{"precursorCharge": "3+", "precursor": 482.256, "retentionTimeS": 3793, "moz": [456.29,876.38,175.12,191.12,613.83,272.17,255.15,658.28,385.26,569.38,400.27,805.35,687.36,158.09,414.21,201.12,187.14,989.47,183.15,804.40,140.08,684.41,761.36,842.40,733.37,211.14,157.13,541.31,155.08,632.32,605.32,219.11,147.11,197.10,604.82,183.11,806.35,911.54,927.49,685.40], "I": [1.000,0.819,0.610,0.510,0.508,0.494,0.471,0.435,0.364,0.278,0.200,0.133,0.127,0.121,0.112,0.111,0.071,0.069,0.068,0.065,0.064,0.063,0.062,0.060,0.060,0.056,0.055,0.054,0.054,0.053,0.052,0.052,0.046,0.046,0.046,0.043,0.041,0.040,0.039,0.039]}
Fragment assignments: 175.12 = y_1, 272.17 = y_2, 385.26 = y_3, 456.29 = y_4, 569.38 = y_5, 684.41 = y_6, 613.83 = y_11++, 687.36 = y_12++, 219.11 = b_2, 632.32 = b_6, 761.36 = b_7, 876.38 = b_8, 989.47 = b_9, 158.09 = y_1-NH3, 255.15 = y_2-NH3, 604.82 = y_11-H2O++, 605.32 = y_11-NH3++, 191.12 = a_2, 733.37 = a_7, 183.15 = int(LP-CO), 211.14 = int(LP), 414.21 = int(GRAE)
Peptide call: AFGRAEEDLALPR
Probability correct: 0.99
PTMs: none; Explained intensity: 79%; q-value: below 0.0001; Protein: Bifunctional epoxide hydrolase 2 (EPHX2, F7C407); Protein positions: 22-34; Order taken from the database: G3-E6

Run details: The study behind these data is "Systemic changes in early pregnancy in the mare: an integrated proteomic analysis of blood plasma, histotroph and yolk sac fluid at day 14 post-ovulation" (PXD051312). organism=Equus caballus. Enzyme: trypsin. Ion dissociation was performed by HCD.